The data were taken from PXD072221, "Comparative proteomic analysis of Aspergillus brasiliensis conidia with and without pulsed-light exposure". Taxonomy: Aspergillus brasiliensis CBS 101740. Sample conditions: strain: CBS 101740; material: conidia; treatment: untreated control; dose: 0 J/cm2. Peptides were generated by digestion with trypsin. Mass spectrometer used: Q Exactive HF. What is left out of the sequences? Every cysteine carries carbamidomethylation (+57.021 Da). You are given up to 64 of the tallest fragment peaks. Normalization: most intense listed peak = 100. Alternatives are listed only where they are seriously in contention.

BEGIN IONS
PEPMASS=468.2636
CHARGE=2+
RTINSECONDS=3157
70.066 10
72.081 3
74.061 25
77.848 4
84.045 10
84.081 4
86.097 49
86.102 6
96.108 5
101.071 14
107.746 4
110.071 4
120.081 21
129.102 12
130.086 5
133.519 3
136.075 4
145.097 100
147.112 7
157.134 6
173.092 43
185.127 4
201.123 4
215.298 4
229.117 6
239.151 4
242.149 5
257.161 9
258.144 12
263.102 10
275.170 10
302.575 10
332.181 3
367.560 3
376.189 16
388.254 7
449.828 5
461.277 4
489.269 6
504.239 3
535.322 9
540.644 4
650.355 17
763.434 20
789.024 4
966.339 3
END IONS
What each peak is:
ion	m/z
y1 +K	147.112
y2 +Q	275.170
y3 +L	388.254
y4 +F	535.322
y5 +D	650.355
y6 +L	763.434
b2 +TA	173.092
y1-H2O	129.102
y1-NH3	130.086
y2-H2O	257.161
y2-NH3	258.144
a1	74.061
a2	145.097
AL-CO internal	157.134
AL internal	185.127
LD-CO internal	201.123
LD internal	229.117
LQ internal	242.149
DF internal	263.102
LDF internal	376.189
LDFL internal	489.269
imm. Q-NH3	84.045
imm. K-NH3	84.081
imm. L/I	86.097
imm. Q	101.071
imm. F	120.081
Top hit: TALDFLQK
Assignment confidence: secure, 99%
Other contenders: nothing close
Elemental formula: C43H70N10O13
Share of listed intensity explained: 83%
Bonds covered: 6 of 7
From protein: Dienelactone hydrolase domain-containing protein (ASPBRDRAFT_45203, A0A1L9UE08)
Order not shown by the fragments: T1-A2